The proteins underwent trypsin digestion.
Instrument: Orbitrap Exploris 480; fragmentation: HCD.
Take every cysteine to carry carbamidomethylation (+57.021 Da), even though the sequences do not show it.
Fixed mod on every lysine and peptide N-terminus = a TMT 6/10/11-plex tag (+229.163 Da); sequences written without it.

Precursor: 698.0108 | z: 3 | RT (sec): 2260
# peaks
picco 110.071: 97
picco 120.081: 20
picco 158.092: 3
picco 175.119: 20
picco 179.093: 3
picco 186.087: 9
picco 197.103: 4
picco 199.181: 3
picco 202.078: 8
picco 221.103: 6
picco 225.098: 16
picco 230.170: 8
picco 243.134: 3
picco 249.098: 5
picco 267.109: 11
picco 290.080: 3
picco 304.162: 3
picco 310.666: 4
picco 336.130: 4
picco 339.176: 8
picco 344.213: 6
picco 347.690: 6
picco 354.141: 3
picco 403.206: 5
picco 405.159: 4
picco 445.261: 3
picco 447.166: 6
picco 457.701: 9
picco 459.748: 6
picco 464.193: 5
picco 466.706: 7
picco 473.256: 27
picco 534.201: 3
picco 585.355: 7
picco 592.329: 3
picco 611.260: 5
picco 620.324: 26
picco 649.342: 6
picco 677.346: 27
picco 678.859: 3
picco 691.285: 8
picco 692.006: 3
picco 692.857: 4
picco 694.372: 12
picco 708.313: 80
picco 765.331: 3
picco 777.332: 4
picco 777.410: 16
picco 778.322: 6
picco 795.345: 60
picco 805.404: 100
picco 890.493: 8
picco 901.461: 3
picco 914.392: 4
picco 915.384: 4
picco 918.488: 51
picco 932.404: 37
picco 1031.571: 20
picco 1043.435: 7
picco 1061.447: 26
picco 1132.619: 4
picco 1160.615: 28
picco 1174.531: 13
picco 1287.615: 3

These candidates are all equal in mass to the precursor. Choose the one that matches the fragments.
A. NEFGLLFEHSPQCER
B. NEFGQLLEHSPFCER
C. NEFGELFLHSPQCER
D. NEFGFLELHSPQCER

Answer: B
Matched b and y ions: 7 for A, 21 for B, 7 for C and 7 for D.

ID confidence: very high, 99%
Peaks accounted for:
b5	805.404
imm H	110.071
y5	708.313
y6	795.345
b6	918.488
y7	932.404
b8	1160.615
b4	677.346
b2	473.256
b3	620.324
y8	1061.447
imm F	120.081
b7	1031.571
y1	175.119
internal-HS	225.098
a5	777.410
y9	1174.531
internal-EH	267.109
y7-H2O++	457.701
internal-GQ	186.087
a6	890.493
y5-NH3	691.285
whole tag	230.170
y7++	466.706
y8-H2O	1043.435
b1	344.213
b9++	649.342
y3-NH3	447.166
y6-NH3	778.322
internal-EH-H2O	249.098
y4	611.260
y3	464.193
y7-H2O	914.392
b10++	692.857
a8	1132.619
internal-PFC	405.159
internal-EHS-H2O	336.130
y7-NH3	915.384
y6-H2O	777.332
internal-HS-CO	197.103
y2	304.162
a2	445.261
a3	592.329
b6-NH3	901.461
prec-H2O+++	692.006
y1-NH3	158.092
y10	1287.615
internal-EHS	354.141
internal-PFCE	534.201
internal-CE	290.080
internal-LE	243.134